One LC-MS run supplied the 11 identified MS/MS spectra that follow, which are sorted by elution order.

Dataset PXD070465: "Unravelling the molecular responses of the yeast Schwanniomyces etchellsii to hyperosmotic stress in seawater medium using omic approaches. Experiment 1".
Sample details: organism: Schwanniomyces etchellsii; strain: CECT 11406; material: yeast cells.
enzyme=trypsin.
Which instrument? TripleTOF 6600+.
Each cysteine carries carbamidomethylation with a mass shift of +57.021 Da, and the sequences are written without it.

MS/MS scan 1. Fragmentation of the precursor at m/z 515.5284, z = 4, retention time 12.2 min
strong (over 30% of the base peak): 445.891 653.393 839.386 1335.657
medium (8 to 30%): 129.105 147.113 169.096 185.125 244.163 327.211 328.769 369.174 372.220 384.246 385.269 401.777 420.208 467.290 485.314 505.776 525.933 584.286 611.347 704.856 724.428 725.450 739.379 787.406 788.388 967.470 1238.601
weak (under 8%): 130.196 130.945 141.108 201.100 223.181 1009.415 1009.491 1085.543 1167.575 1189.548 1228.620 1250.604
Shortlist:
1) KAAITPAAPAEAKPMTYAEK (confidence 90%)
Modifications: none
Bond coverage: 8 of 19
Observed mass: 2058.084 Da
Ion assignments: {"147.113": "y1", "839.386": "y7", "420.208": "y7++", "1167.575": "y10", "584.286": "y10++", "1238.601": "y11", "1335.657": "y12", "445.891": "y12+++", "739.379": "y14++", "485.314": "b5", "653.393": "b7", "724.428": "b8", "467.290": "b5-H2O", "169.096": "internal PA", "369.174": "internal APAE"}

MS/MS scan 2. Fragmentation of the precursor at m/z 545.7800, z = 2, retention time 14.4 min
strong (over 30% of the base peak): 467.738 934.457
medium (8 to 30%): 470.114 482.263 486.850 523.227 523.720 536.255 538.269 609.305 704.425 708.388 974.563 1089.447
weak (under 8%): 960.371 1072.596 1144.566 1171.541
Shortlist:
1) GVPEVAAEYR (confidence 90%)
Modifications: none
Bond coverage: 3 of 9
Observed mass: 1089.545 Da
Ion assignments: {"538.269": "y4", "609.305": "y5", "934.457": "y8", "467.738": "y8++", "482.263": "b5"}

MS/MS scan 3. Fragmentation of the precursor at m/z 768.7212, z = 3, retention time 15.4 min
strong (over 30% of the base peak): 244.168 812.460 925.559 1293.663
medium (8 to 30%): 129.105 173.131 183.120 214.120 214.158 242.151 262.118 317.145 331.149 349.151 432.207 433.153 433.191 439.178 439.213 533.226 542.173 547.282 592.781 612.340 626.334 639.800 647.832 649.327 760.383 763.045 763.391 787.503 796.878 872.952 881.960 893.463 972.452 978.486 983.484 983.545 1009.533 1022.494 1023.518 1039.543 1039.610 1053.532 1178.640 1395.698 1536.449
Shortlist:
1) FNSVINNHDNSHLVTVSPGPR (confidence 90%)
Modifications: none
Bond coverage: 5 of 20
Observed mass: 2303.142 Da
Ion assignments: {"612.340": "y6", "812.460": "y8", "925.559": "y9", "262.118": "b2", "349.151": "b3", "763.045": "prec-NH3+++"}

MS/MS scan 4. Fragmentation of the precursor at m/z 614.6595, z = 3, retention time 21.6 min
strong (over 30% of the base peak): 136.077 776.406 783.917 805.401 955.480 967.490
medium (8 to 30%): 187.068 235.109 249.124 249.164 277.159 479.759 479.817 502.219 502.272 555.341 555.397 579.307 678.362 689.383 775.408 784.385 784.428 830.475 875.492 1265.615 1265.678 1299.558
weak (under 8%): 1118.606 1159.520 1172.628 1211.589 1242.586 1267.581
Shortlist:
1) YLDGKFSGVVSSNEVLK (confidence 90%)
Modifications: none
Bond coverage: 5 of 16
Observed mass: 1840.957 Da
Ion assignments: {"689.383": "y6", "875.492": "y8", "1118.606": "y11", "1265.678": "y12", "277.159": "b2", "967.490": "b9", "249.164": "a2", "235.109": "internal FS", "136.077": "Imm-Y"}

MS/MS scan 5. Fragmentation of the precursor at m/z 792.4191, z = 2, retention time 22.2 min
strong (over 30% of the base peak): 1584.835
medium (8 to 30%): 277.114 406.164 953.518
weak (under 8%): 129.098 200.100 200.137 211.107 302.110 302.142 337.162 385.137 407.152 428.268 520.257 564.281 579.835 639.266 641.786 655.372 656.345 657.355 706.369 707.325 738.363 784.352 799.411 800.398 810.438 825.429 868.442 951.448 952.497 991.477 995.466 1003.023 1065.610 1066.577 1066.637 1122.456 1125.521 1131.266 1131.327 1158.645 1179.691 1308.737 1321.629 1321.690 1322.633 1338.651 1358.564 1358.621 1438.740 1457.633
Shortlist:
1) FEEIIKETSNFVK (confidence 90%)
Modifications: none
Bond coverage: 5 of 12
Observed mass: 1582.824 Da
Ion assignments: {"952.497": "y8", "1065.610": "y9", "277.114": "b2", "406.164": "b3", "1338.651": "b11", "1321.629": "b11-NH3"}

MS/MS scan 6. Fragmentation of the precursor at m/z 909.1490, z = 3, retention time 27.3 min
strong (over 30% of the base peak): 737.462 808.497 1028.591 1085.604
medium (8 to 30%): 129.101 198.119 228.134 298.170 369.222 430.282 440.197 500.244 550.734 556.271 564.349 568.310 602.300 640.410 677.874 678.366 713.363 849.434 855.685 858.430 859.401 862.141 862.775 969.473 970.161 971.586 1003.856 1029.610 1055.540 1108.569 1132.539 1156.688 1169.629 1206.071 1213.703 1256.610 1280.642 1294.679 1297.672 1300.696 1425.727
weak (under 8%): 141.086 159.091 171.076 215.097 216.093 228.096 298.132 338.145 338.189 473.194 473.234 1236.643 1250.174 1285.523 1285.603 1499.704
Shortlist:
1) INTSWKPVELEGASGAGGYAPPIGVVR (confidence 90%)
Modifications: none
Bond coverage: 12 of 26
Observed mass: 2724.425 Da
Ion assignments: {"430.282": "y4", "640.410": "y6", "737.462": "y7", "808.497": "y8", "971.586": "y9", "1028.591": "y10", "1085.604": "y11", "1300.696": "y14", "228.134": "b2", "602.300": "b5", "1055.540": "b9", "1297.672": "b11", "1425.727": "b13", "713.363": "b13++", "849.434": "b17++", "1280.642": "b11-NH3", "159.091": "Imm-W"}

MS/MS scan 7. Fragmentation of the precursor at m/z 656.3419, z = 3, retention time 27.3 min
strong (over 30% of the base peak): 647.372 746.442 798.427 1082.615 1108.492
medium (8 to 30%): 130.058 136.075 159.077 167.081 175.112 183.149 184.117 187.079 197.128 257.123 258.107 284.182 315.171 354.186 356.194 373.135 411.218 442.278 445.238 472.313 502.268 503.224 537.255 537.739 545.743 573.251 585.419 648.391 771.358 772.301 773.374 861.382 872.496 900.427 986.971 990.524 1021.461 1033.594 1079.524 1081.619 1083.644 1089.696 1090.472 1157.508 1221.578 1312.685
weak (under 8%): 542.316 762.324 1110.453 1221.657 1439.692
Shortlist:
1) DAAIRDEYSSLVSQVVSK (confidence 90%)
Modifications: none
Bond coverage: 7 of 17
Observed mass: 1966.004 Da
Ion assignments: {"647.372": "y6", "746.442": "y7", "1033.594": "y10", "258.107": "b3", "771.358": "b7", "1021.461": "b9", "1108.492": "b10", "1221.578": "b11", "1090.472": "b10-H2O", "545.743": "b10-H2O++", "159.077": "a2", "136.075": "Imm-Y"}

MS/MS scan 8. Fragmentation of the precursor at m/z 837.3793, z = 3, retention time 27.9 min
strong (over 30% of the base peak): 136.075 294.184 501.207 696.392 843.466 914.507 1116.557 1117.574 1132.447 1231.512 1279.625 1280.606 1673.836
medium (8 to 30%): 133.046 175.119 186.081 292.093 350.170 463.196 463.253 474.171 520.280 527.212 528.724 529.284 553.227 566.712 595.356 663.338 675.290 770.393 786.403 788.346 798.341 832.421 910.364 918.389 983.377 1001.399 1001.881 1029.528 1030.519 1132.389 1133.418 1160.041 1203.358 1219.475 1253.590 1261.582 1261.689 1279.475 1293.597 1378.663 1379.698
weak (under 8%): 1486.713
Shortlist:
1) SLCHQTGGCMVYSDAFTTSIFK (confidence 90%)
Modifications: only the fixed ones
Bond coverage: 10 of 21
Observed mass: 2509.116 Da
Ion assignments: {"294.184": "y2", "595.356": "y5", "696.392": "y6", "843.466": "y7", "914.507": "y8", "1029.528": "y9", "1116.557": "y10", "1279.625": "y11", "1378.663": "y12", "1001.399": "b9", "501.207": "b9++", "1132.447": "b10", "566.712": "b10++", "1231.512": "b11", "983.377": "b9-H2O", "136.075": "Imm-Y"}

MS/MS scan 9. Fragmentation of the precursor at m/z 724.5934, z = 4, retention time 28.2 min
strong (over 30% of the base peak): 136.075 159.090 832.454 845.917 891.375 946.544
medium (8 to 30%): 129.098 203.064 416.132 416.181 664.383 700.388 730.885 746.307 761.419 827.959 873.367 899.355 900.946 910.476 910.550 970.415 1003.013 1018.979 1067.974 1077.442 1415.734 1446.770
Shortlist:
1) CHITDTYWQTESGSHFIAPFAGITR (confidence 90%)
Modifications: only the fixed ones
Bond coverage: 7 of 24
Observed mass: 2894.344 Da
Ion assignments: {"664.383": "y6", "761.419": "y7", "832.454": "y8", "730.885": "y14++", "845.917": "y16++", "1003.013": "y18++", "891.375": "b7", "1077.442": "b8", "1067.974": "b18++", "900.946": "y17-H2O++", "873.367": "b7-H2O", "136.075": "Imm-Y", "159.090": "Imm-W"}

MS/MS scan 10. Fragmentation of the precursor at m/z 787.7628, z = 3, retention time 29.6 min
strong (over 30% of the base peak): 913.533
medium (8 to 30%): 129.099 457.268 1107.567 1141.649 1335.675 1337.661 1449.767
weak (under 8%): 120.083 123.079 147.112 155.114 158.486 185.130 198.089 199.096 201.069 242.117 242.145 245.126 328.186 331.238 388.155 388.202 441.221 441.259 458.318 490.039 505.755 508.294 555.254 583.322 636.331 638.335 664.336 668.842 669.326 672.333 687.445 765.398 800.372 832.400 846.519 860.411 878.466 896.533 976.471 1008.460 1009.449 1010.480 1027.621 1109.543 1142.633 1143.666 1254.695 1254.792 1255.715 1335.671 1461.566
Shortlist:
1) MKYIQTDQVLDIPEGVTVAIK (confidence 90%)
Modifications: none
Bond coverage: 9 of 20
Observed mass: 2360.267 Da
Ion assignments: {"147.112": "y1", "331.238": "y3", "687.445": "y7", "913.533": "y9", "457.268": "y9++", "1141.649": "y11", "664.336": "b5", "765.398": "b6", "1107.567": "b9", "1335.671": "b11", "185.130": "internal AI", "328.186": "internal VLD"}

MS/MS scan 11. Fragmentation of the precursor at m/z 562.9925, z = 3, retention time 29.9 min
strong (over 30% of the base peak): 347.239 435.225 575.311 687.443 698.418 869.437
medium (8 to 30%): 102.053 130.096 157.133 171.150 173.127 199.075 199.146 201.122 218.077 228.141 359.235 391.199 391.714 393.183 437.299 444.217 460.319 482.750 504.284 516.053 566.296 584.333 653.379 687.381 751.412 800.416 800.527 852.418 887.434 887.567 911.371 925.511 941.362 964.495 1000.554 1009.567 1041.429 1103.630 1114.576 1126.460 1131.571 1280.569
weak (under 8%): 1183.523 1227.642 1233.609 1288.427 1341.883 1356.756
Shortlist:
1) DLKNLSESLNIIVTK (confidence 90%)
Modifications: none
Bond coverage: 6 of 14
Observed mass: 1685.956 Da
Ion assignments: {"460.319": "y4", "687.443": "y6", "800.527": "y7", "887.567": "y8", "1103.630": "y10", "584.333": "b5", "800.416": "b7", "887.434": "b8", "1114.576": "b10", "1227.642": "b11", "391.714": "b7-H2O++", "869.437": "b8-H2O", "435.225": "b8-H2O++", "201.122": "a2"}